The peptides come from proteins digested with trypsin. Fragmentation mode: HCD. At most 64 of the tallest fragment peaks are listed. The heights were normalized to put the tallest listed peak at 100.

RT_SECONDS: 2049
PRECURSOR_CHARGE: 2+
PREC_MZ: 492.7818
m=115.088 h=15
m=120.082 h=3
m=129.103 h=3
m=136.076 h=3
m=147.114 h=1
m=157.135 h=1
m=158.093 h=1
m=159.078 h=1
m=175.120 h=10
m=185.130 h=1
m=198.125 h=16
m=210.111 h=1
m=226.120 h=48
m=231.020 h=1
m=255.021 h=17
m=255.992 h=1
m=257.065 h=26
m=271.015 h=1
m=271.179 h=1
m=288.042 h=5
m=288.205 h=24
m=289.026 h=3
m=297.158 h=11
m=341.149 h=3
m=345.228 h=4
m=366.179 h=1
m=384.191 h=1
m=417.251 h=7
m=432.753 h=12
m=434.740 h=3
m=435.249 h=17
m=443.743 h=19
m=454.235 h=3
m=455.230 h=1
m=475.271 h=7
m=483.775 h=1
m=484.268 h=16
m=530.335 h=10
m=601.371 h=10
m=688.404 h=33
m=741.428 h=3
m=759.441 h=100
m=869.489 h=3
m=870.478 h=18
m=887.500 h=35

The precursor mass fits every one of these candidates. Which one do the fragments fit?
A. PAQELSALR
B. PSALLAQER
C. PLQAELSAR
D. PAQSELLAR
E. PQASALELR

The answer is PQASALELR, option E.

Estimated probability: 99%
Labelled peaks: 157.135: internal-AL-CO; 158.093: y(1)-NH3; 159.078: internal-AS; 175.120: y(1); 185.130: internal-AL; 198.125: a(2); 226.120: b(2); 271.179: y(2)-NH3; 288.205: y(2); 297.158: b(3); 366.179: b(4)-H2O; 384.191: b(4); 417.251: y(3); 435.249: y(8)-H2O 2+; 455.230: b(5); 483.775: precursor-H2O 2+; 484.268: precursor-NH3 2+; 530.335: y(4); 601.371: y(5); 688.404: y(6); 741.428: y(7)-H2O; 759.441: y(7); 869.489: y(8)-H2O; 870.478: y(8)-NH3; 887.500: y(8)